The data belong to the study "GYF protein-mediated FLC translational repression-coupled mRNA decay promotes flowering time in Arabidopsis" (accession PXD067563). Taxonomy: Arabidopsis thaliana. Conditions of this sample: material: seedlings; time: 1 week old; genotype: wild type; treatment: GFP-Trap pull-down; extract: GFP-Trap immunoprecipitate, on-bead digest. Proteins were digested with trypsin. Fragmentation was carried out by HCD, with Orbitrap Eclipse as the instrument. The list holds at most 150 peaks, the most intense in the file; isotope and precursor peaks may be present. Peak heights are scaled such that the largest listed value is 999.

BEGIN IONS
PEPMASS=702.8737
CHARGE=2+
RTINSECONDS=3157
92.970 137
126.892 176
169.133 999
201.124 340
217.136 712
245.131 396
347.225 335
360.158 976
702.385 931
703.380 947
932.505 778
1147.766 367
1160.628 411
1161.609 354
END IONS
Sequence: LMDISQQLETVK [good, 90%]
Modifications: none
Formula: C60H105N15O21S
Monoisotopic mass: 1403.7330 Da
Bond coverage: 4 of 11
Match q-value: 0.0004
Measured neutral mass: 1403.733 Da
Peak assignments: [(360.158, "b3+"), (932.505, "y8+"), (217.136, "a2+"), (1160.628, "y10+"), (245.131, "b2+"), (201.124, "internal-IS"), (347.225, "y3+")]